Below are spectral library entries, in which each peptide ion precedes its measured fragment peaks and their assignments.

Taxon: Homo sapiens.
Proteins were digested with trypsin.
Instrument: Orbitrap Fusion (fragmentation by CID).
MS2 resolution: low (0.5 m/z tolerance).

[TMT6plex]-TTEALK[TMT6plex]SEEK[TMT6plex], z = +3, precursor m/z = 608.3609
230.17 [87];
369.32 [23];
376.33 [65] <y1>;
379.29 [17];
432.33 [29] <b2>;
487.50 [15];
497.41 [19];
505.42 [74] <y2>;
506.21 [16];
517.48 [14];
520.11 [14];
529.19 [17];
530.28 [27];
537.88 [38];
539.98 [60] <y5²⁺>;
543.36 [15];
544.20 [14];
547.70 [15];
549.09 [31];
550.40 [16];
551.69 [86] <b6²⁺>;
552.42 [61];
555.00 [22];
556.06 [19];
556.82 [25];
558.56 [25];
560.40 [23];
561.41 [66] <b3>;
562.46 [22] <b3 M+1>;
564.14 [27];
569.70 [45];
570.58 [17];
573.43 [24];
574.48 [31];
575.84 [125];
576.78 [49];
578.06 [20];
580.32 [16];
581.84 [33];
585.34 [18];
586.23 [35];
587.11 [75];
588.06 [101];
590.41 [185];
591.55 [60];
592.55 [33];
593.84 [167];
595.24 [55];
596.27 [106] <y6²⁺>;
597.17 [48];
598.18 [39];
599.43 [123];
602.13 [91];
602.84 [61];
625.33 [18];
631.76 [96] <y7²⁺>;
632.49 [80] <b4>;
633.51 [14] <b4 M+1>;
634.38 [50] <y3>;
651.72 [23];
659.72 [67];
660.43 [50];
678.94 [26];
687.15 [18];
695.66 [18];
696.85 [35];
711.79 [17];
721.48 [65] <y4>;
722.43 [22] <y4 M+1>;
724.62 [114] <b9²⁺>;
725.45 [27];
728.56 [16];
732.08 [18];
733.25 [46];
734.01 [46];
743.96 [25];
745.42 [28] <b5>;
746.81 [97] <y9²⁺>;
747.61 [102];
772.99 [17];
777.38 [19];
797.40 [124];
798.18 [96];
810.39 [15];
811.31 [19];
812.12 [34];
813.01 [21];
816.19 [45];
817.09 [24];
823.85 [21];
824.78 [149];
825.67 [117];
827.00 [15];
833.36 [590];
834.20 [1000];
835.07 [254];
836.09 [30];
1059.58 [21];
1060.60 [15];
1510.89 [14]
Chance of being right: 0.99

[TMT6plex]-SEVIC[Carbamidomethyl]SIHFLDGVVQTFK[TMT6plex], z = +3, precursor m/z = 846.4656
376.31 [178] <y1>;
523.32 [177] <y2>;
559.70 [98];
562.53 [160];
578.35 [221];
624.54 [314] <y3>;
625.37 [109] <y3 M+1>;
652.17 [248] <b9²⁺>;
708.39 [115];
709.22 [198];
712.80 [104];
726.62 [158];
735.45 [157];
752.65 [331] <y4>;
753.49 [167] <y4 M+1>;
754.68 [130];
760.31 [247];
766.12 [1000] <b11²⁺>;
772.03 [139];
775.39 [182];
789.03 [166];
791.59 [133];
794.69 [722] <b12²⁺>;
795.43 [125];
804.54 [115];
807.32 [211];
811.45 [174];
815.00 [120];
815.68 [122];
817.55 [142];
819.46 [354];
821.76 [132];
822.85 [115];
824.22 [165];
825.44 [101];
828.02 [141];
829.06 [264];
830.28 [180];
831.16 [153];
832.08 [167];
833.41 [219];
834.62 [341];
835.50 [366];
837.22 [114];
872.51 [156];
886.43 [120];
888.50 [142];
893.71 [438] <b14²⁺>;
894.69 [193];
895.84 [175];
897.32 [118];
902.53 [211];
905.37 [126];
909.21 [109];
911.27 [175];
915.54 [144];
916.45 [99];
917.28 [118];
919.25 [139];
919.86 [193];
920.71 [129];
922.04 [178];
933.61 [191];
943.63 [110];
950.62 [185] <y6>;
951.55 [149];
957.76 [634] <b15²⁺>;
958.57 [110];
960.25 [227];
963.39 [179];
966.06 [473];
966.88 [128];
970.41 [112];
980.71 [111];
985.47 [213];
989.66 [331];
990.55 [135];
995.54 [157];
999.59 [118];
1001.48 [172];
1007.82 [432] <y7>;
1008.78 [200] <y7 M+1>;
1009.80 [131];
1016.60 [248];
1018.53 [171];
1020.32 [240];
1023.13 [108];
1025.74 [99];
1029.94 [214];
1034.45 [176];
1059.43 [143];
1081.72 [117] <b17²⁺>;
1082.59 [168];
1122.78 [147] <y8>;
1138.17 [116];
1187.49 [106];
1190.58 [98];
1191.36 [114];
1235.86 [128] <y9>;
1236.80 [106] <y9 M+1>
Chance of being right: 0.99

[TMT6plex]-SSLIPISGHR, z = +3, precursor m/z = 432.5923
175.13 [52] <y1>;
183.14 [27];
211.13 [23];
228.93 [19];
230.19 [57];
252.35 [28];
298.17 [41];
310.06 [39];
310.71 [44];
313.60 [52];
314.28 [20];
315.44 [52];
324.77 [44];
329.46 [29];
330.37 [47];
333.78 [1000] <y6²⁺>;
334.74 [27];
338.48 [23];
339.33 [22];
343.25 [21];
349.64 [29];
364.26 [145] <b5²⁺>;
365.29 [30];
369.14 [55];
373.20 [35];
376.30 [117] <a2>;
377.22 [38];
382.20 [20];
390.36 [30];
391.50 [21];
395.16 [42];
396.11 [55];
397.00 [26];
399.25 [36];
401.31 [249];
402.71 [34];
404.46 [52];
409.51 [69];
410.56 [26];
411.56 [90];
412.42 [30];
414.23 [80];
415.26 [78];
416.22 [24];
417.10 [38];
417.89 [76];
418.93 [45];
421.02 [309] <b6²⁺>;
423.47 [161];
424.24 [85];
426.37 [248];
427.30 [69];
451.75 [24];
456.20 [184] <y4>;
457.11 [35] <y4 M+1>;
459.47 [31];
460.25 [44];
464.82 [34];
467.17 [27];
473.29 [28];
481.97 [20];
489.42 [84] <a3>;
490.31 [40];
497.29 [19];
504.40 [25];
505.55 [44];
506.47 [22];
516.60 [22];
517.36 [246] <b3>;
518.31 [41] <b3 M+1>;
521.36 [25];
523.64 [59];
535.33 [26];
555.61 [37];
556.44 [32];
561.40 [150] <b9²⁺>;
562.35 [32];
569.49 [89];
570.54 [61];
571.34 [34];
576.20 [22];
578.40 [30];
583.82 [29];
584.70 [20];
619.43 [51];
620.42 [27];
629.59 [28];
630.41 [596] <b4>;
631.38 [105] <b4 M+1>;
634.39 [34];
666.37 [261] <y6>;
667.29 [63] <y6 M+1>;
670.46 [21];
689.43 [90];
705.38 [68];
706.55 [69];
707.47 [99];
708.41 [28];
709.44 [21];
710.46 [34]
Chance of being right: 0.99